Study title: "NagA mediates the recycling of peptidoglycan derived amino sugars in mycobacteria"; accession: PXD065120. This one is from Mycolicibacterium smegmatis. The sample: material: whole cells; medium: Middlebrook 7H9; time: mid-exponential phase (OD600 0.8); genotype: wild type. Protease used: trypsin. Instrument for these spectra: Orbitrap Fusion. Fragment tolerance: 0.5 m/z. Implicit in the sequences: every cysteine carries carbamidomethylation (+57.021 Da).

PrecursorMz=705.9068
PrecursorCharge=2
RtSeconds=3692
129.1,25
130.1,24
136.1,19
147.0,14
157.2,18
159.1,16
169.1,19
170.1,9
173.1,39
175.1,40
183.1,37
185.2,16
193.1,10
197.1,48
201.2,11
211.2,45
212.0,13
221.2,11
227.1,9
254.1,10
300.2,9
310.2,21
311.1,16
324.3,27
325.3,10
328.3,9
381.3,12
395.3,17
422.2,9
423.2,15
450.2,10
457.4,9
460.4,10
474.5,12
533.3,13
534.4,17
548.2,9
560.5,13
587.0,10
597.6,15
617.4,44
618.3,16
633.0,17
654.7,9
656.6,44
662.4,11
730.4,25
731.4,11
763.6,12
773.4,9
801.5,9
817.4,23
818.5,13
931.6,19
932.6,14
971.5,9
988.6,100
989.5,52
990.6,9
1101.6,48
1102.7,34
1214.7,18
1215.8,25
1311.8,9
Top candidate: VPLLGNSLGGGTAVR
Estimated confidence: 99%
Lower-ranked matches: n/a
Mods: none
Matched intensity: 51%
Bond coverage: 10 of 14
Assignments:
m/z 157.2: y1-H2O
m/z 169.1: a2
m/z 175.1: y1
m/z 197.1: b2
m/z 310.2: b3
m/z 395.3: a4
m/z 560.5: y6
m/z 617.4: y7
m/z 618.3: y7 iso1
m/z 656.6: y14++
m/z 730.4: y8
m/z 731.4: y8 iso1
m/z 817.4: y9
m/z 818.5: y9 iso1
m/z 931.6: y10
m/z 932.6: y10 iso1
m/z 971.5: y11-NH3
m/z 988.6: y11
m/z 989.5: y11 iso1
m/z 1101.6: y12
m/z 1102.7: y12 iso1
m/z 1214.7: y13
m/z 1311.8: y14